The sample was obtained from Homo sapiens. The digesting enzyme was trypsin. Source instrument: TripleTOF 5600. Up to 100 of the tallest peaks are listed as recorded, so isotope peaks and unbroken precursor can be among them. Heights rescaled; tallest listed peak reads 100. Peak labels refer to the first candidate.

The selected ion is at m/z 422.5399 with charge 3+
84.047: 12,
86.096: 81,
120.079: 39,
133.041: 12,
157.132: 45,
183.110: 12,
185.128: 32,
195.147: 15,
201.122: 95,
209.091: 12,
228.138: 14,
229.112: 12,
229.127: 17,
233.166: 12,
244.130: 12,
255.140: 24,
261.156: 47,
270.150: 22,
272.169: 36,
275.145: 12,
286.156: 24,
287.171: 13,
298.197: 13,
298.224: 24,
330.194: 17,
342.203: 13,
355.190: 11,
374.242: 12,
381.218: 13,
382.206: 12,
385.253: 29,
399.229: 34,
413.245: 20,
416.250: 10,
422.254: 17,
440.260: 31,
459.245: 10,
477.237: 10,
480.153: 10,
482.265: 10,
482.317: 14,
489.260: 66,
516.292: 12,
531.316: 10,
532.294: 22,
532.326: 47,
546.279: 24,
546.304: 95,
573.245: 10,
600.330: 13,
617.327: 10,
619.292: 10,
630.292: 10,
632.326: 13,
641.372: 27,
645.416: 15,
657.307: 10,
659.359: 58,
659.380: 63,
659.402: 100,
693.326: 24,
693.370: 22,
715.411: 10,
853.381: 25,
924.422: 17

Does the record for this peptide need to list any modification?
Yes, it carries carbamidomethylation on C5.

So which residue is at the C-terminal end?
Lysine, i.e. K.

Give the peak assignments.
261.16: y2, 374.24: y3, 489.26: y4, 693.37: y6, 853.38: y7, 924.42: y8, 342.20: b3, 413.25: b4, 630.29: b6, 244.13: y2-NH3, 201.12: a2, 480.15: internal-C[+57.0215]GFD, 86.10: immonium L/I, 120.08: immonium F

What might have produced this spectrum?
DIIAC[+57.0215]GFDINK (confidence 99%)

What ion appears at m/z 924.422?
m/z 924.422 corresponds to y8, i.e. the last 8 residues (ACGFDINK), charge 1+.

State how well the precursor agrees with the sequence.
The calculated m/z is 422.5447, so the error is -11.3 ppm.

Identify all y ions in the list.
y2, y3, y4, y6, y7 and y8.